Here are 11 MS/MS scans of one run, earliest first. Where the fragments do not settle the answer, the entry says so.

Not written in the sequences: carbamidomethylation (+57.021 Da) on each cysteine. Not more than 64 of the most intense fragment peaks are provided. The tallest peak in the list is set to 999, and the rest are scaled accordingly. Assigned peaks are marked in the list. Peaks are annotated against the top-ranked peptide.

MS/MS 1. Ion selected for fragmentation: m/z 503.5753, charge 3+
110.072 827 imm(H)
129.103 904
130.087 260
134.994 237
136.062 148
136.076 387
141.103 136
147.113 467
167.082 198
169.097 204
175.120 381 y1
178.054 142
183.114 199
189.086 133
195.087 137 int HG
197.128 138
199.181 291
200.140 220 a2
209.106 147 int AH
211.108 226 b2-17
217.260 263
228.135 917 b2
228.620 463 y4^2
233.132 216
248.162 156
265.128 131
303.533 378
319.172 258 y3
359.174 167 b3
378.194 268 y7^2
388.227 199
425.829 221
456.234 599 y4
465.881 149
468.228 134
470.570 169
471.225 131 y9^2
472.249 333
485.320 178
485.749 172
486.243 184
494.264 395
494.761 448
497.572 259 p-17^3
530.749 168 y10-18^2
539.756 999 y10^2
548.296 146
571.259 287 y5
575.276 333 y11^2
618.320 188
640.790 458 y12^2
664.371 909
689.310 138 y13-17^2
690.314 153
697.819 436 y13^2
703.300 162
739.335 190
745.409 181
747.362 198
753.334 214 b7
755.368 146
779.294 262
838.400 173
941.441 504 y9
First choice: LNMAHGELADHSGR as its M+1 isotope
Estimated probability: 99%
Intensity explained: 45%
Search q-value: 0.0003

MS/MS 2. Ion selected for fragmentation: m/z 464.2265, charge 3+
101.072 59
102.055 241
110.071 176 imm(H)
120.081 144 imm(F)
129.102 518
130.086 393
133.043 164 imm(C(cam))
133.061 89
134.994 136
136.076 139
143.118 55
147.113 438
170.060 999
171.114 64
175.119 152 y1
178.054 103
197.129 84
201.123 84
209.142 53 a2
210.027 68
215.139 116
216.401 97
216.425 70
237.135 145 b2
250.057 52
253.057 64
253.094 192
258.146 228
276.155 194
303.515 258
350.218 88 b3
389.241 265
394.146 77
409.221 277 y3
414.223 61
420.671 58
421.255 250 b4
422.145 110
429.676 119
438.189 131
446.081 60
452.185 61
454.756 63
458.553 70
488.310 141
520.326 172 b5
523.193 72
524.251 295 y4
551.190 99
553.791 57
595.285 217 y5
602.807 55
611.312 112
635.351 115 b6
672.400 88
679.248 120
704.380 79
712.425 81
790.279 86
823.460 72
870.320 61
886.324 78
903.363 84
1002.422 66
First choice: HVIAVDCADFSR as its M+1 isotope
Estimated probability: 99%
Intensity explained: 24%
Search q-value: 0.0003

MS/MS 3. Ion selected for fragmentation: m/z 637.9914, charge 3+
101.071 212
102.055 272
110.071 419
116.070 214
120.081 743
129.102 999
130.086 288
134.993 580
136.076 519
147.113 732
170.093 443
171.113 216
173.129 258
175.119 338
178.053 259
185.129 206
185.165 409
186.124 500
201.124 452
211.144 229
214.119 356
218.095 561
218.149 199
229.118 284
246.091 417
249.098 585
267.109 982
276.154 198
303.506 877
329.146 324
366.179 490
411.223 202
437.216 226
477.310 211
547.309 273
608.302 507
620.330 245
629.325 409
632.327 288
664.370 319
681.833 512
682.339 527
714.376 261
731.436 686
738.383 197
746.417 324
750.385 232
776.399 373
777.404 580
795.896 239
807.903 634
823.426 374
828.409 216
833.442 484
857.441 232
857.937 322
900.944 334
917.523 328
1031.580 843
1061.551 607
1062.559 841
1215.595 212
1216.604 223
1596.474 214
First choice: unknown

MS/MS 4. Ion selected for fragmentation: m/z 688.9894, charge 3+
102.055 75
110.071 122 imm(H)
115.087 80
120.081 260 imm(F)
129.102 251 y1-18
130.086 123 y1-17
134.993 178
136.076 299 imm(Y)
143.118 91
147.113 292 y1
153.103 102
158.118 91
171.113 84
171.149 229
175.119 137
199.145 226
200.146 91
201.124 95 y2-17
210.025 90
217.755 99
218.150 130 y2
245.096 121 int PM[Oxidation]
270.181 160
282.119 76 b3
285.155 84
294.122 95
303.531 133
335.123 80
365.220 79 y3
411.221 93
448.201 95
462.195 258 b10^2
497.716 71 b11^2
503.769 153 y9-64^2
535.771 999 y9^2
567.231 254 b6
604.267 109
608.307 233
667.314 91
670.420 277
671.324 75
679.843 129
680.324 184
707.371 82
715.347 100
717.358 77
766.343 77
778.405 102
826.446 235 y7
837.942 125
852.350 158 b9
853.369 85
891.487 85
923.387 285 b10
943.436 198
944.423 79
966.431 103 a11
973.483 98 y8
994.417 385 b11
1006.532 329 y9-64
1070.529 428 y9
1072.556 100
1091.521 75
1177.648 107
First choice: SGHPGMPMGAAPM[Oxidation]GYQLFAK as its M+1 isotope
Estimated probability: 98%
Intensity explained: 54%
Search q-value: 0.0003

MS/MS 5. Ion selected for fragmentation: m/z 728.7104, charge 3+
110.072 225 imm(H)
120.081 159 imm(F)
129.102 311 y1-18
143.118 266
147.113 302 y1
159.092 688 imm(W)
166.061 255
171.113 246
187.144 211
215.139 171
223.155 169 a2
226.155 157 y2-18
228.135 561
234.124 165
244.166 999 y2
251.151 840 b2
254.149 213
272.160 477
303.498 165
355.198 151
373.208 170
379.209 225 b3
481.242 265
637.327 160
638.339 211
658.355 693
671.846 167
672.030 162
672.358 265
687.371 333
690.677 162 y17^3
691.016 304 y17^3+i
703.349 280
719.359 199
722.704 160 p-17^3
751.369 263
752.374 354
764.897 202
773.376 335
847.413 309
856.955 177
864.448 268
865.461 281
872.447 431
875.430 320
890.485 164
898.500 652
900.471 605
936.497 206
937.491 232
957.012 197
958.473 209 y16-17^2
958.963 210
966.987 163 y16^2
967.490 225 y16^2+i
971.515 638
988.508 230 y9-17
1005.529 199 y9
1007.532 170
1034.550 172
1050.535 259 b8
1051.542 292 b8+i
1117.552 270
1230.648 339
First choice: LHQLDKWEQDGTFEVLPK as its M+1 isotope
Estimated probability: 90%
Intensity explained: 33%
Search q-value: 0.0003

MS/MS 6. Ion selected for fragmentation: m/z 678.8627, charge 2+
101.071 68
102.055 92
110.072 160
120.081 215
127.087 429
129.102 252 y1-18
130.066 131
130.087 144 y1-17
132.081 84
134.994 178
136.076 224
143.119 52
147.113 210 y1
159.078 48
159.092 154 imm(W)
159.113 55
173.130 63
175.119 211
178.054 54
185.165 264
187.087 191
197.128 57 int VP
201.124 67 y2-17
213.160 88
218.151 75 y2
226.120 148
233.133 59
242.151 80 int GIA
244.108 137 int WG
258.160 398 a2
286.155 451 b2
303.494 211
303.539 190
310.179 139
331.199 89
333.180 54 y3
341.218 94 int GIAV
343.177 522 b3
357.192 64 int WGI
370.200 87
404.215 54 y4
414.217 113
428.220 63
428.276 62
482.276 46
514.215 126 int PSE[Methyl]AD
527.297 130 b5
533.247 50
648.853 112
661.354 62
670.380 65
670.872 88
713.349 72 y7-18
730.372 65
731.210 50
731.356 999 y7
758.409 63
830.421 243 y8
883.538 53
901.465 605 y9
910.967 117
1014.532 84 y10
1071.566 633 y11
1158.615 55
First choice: VWGIAVPSE[Methyl]ADAK
Estimated probability: 80%

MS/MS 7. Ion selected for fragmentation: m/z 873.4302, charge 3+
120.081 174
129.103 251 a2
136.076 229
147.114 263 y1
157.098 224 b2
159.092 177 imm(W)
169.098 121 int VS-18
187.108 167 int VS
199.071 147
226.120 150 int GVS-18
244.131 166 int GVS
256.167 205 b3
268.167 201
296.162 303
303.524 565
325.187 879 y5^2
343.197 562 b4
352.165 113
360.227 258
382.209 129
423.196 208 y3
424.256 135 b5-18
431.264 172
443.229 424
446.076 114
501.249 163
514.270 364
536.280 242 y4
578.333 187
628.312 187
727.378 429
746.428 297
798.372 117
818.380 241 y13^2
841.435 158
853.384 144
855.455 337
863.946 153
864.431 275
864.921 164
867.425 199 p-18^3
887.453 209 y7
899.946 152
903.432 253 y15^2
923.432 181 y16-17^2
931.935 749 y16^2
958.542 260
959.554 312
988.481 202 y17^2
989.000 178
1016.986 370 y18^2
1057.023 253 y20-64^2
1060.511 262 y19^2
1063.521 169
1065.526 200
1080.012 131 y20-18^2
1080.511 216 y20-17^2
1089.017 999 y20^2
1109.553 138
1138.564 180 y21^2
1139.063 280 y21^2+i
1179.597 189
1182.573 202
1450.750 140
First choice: VGVSVGSGIGGLGTW[Dioxidation]EDQHTILM[Oxidation]EK
Estimated probability: 65%

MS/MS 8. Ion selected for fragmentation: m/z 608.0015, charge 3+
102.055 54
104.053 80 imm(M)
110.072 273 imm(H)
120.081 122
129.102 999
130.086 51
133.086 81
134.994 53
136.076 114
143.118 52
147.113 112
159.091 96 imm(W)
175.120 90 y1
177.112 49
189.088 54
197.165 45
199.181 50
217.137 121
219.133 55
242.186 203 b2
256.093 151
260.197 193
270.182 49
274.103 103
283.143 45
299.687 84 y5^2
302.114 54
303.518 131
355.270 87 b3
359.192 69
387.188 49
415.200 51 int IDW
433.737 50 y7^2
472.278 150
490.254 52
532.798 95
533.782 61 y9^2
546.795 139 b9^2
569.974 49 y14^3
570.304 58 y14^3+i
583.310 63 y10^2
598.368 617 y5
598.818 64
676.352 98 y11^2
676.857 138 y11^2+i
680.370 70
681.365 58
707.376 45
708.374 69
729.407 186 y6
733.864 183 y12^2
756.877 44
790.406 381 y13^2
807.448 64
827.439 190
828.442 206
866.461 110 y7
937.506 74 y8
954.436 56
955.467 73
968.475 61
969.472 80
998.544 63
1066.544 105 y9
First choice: LKIDWVQ[Deamidated]AHMPVLNR as its M+1 isotope
Estimated probability: 90%
Intensity explained: 43%

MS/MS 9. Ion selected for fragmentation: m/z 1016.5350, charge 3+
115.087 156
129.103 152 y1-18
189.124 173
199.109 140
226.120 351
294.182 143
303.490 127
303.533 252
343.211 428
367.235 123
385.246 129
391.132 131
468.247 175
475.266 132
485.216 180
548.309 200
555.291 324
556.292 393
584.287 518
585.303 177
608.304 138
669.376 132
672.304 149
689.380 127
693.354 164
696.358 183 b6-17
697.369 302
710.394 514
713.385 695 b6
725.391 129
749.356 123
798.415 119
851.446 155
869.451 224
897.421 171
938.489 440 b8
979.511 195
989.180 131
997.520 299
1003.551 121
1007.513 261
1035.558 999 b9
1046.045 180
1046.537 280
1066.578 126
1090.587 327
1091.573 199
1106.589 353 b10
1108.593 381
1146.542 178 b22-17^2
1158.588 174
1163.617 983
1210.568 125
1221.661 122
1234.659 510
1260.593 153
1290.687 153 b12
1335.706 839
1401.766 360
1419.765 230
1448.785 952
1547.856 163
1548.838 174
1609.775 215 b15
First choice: LDKDLQPQPALADGM[Oxidation]PTISEDGLVYTIK as its M+3 isotope
Estimated probability: 45%

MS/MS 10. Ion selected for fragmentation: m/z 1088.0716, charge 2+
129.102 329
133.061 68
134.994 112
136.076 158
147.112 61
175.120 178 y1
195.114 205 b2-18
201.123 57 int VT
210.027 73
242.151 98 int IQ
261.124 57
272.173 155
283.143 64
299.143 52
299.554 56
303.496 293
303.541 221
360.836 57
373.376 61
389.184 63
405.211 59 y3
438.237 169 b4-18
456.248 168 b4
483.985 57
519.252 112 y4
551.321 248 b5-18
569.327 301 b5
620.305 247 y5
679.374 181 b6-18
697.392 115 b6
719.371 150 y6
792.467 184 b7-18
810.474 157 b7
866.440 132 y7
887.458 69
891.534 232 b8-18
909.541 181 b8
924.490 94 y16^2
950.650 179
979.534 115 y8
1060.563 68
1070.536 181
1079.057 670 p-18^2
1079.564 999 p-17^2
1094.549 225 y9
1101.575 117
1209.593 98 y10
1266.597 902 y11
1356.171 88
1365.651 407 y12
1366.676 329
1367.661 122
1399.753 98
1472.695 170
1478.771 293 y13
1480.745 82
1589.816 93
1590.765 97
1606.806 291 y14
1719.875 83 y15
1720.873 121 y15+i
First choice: [Acetyl]-LGDKIQLVGDDLFVTNTER
Estimated probability: 90%
Error: +3.1 ppm
Intensity explained: 67%
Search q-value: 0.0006

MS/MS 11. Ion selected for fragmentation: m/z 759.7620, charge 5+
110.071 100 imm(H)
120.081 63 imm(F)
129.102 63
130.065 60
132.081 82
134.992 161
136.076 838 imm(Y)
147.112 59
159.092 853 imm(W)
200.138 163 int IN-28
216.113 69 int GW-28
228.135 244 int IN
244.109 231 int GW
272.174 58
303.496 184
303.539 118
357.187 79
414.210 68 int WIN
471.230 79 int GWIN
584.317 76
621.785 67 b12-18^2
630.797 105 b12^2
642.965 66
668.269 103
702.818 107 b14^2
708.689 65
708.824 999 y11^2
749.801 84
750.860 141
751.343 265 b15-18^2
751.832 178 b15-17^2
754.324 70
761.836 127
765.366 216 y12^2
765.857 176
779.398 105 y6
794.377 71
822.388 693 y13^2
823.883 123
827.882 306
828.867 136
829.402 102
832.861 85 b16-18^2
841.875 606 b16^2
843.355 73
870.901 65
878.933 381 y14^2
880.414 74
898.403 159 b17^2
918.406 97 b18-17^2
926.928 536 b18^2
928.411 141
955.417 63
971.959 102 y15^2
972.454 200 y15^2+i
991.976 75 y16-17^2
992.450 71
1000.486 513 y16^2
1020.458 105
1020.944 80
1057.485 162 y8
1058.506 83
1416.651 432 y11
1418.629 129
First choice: LAHEQLHN[Deamidated]GTGTGSDYLGWINLPFDYDKEEFAR
Estimated probability: 80%
Other possibilities: LAHEQ[Deamidated]LHNGTGTGSDYLGWINLPFDYDKEEFAR, 10%

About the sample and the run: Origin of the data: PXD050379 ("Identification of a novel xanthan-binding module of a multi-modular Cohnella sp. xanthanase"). The sample originates from Cohnella sp. Proteins were digested with trypsin. Instrument: Q Exactive HF, HCD.